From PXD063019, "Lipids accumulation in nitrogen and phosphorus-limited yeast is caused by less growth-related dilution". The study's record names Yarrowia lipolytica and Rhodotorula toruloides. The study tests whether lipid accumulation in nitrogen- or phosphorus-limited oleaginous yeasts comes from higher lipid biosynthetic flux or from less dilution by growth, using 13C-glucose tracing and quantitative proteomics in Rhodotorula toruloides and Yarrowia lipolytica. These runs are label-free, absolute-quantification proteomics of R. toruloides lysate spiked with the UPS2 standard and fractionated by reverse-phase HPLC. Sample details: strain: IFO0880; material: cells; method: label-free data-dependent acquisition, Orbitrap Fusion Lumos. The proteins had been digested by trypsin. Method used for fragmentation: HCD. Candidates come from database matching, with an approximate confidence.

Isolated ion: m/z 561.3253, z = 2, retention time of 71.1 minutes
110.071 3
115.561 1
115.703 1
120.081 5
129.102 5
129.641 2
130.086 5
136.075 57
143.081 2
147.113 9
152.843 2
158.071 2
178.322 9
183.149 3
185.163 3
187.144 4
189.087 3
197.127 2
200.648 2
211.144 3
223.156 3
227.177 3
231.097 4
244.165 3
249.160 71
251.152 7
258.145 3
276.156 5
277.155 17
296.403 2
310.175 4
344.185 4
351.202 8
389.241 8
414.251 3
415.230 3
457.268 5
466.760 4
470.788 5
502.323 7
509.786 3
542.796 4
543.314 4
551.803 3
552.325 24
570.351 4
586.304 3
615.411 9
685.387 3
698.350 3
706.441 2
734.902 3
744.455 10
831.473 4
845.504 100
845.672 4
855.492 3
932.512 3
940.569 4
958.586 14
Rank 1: YLTELLLEK
Estimated probability: 0.99
Elemental formula: C53H88N10O16; Calculated monoisotopic mass: 1120.6380 Da; Share of listed intensity explained: 74%; Bond coverage: 8 of 8; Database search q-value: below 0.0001; Cleavage: one end was not made by the enzyme; Order not fixed by the main ion series: none
Identified fragments: 845.504 [y7]; 249.160 [a2]; 136.075 [immonium Y]; 552.325 [p-H2O++]; 277.155 [b2]; 958.586 [y8]; 744.455 [y6]; 147.113 [y1]; 615.411 [y5]; 389.241 [y3]; 502.323 [y4]; 470.788 [y8-H2O++]; 130.086 [y1-NH3]; 457.268 [int LTEL]; 276.156 [y2]; 129.102 [y1-H2O]; 231.097 [int TE]; 940.569 [y8-H2O]; 344.185 [int LTE]; 227.177 [int LL]; 258.145 [y2-H2O]; 414.251 [y7-H2O++]